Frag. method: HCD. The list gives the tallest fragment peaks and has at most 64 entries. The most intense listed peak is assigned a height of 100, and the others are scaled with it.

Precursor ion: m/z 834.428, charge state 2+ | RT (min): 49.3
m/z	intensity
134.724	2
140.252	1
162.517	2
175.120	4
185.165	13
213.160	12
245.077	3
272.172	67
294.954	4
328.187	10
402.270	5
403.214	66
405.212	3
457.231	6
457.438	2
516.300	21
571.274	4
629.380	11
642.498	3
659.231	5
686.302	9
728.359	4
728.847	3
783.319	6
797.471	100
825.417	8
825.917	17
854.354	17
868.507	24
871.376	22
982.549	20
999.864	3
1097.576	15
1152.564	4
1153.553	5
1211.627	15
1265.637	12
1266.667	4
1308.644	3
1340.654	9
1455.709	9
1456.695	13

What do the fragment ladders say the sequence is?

The uncharged mass of the precursor at m/z 834.428 (2+) is 1666.841 Da.

y series, read from the C-terminus, starting from water plus a proton (19.018):
y1 175.120: +156.102 = R
y2 272.172: +97.052 = P
y3 403.214: +131.042 = M
y4 516.300: +113.086 = L/I
y5 629.380: +113.080 = L/I
y7 797.471: +168.091 = a gap consistent with A + P
y8 868.507: +71.036 = A
y9 982.549: +114.042 = N
y10 1097.576: +115.027 = D
y11 1211.627: +114.051 = N
y12 1340.654: +129.027 = E
Last y ion to whole peptide (MH+): 327.19 = an open gap

Start at 1.007 (a proton) and follow the b series from the N-terminus:
b2 213.160: +212.153 = a gap consistent with L/I + V
b3 328.187: +115.027 = D
b4 457.231: +129.044 = E
b5 571.274: +114.043 = N
b6 686.302: +115.028 = D
b8 871.376: +185.074 = a gap consistent with A + N, or G + Q
b(n) 1152.564: +281.188 = an open gap
b(n) 1265.637: +113.073 = L/I
Delta mass, final b ion to full peptide (MH+ minus water): 384.20 = an open gap

That gives <gap 212.153>DENDNA<gap 168.091>LLMPR; these steps do not settle the rest. L is written for L/I.

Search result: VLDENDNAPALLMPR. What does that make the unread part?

Gap 212.153 -> VL (212.152)
Gap 168.091 -> PA (168.090)
Peptide mass: 1666.835 Da (calculated).

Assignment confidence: very high, 99%
Interpreted peaks:
y1: 175.12
a2: 185.17
b2: 213.16
internal DE: 245.08
y2: 272.17
b3: 328.19
y3: 403.21
b4: 457.23
y4: 516.30
b5: 571.27
y5: 629.38
b6: 686.30
y13++: 728.36
b7-NH3: 783.32
y7: 797.47
p-H2O++: 825.42
p-NH3++: 825.92
b8-NH3: 854.35
y8: 868.51
b8: 871.38
y9: 982.55
y10: 1097.58
b11: 1152.56
y11: 1211.63
b12: 1265.64
y12: 1340.65
y13: 1455.71